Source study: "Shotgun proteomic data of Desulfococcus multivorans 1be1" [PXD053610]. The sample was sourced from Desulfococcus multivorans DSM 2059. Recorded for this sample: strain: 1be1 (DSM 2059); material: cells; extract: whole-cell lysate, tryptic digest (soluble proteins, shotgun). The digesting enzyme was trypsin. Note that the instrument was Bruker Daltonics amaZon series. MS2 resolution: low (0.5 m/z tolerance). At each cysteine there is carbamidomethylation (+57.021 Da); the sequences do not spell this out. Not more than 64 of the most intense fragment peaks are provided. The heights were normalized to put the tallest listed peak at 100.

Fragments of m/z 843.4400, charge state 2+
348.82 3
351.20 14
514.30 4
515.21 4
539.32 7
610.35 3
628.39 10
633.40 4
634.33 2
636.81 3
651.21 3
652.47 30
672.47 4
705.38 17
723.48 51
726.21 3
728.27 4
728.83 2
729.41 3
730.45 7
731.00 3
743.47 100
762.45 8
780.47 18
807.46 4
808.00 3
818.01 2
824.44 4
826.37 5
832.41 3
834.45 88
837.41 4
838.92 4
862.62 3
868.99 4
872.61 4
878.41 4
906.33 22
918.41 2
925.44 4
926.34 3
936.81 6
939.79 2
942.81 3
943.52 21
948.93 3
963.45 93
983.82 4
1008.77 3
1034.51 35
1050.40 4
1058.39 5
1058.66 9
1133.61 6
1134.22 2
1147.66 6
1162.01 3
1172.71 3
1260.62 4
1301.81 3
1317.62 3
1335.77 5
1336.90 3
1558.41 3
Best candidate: LSPQLIAGYDNYGFK
Assignment confidence: 0.99
Not ruled out: none
Explained intensity: 80% | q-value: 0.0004 | Precursor neutral mass: 1684.865 Da
Annotated peaks: 743.47 [y6+] | 963.45 [y8+] | 834.45 [parent-H2O++] | 723.48 [b7+] | 1034.51 [y9+] | 652.47 [b6+] | 906.33 [y7+] | 943.52 [b9+] | 780.47 [b8+] | 705.38 [b7-H2O+] | 351.20 [y3+] | 628.39 [y5+] | 1058.66 [b10+] | 762.45 [b8-H2O+] | 539.32 [b5+] | 1147.66 [y10+] | 1335.77 [b12+] | 514.30 [y4+] | 1260.62 [y11+] | 1172.71 [b11+] | 610.35 [y5-H2O+] | 1317.62 [b12-H2O+] | 1336.90 [b12+ 13C]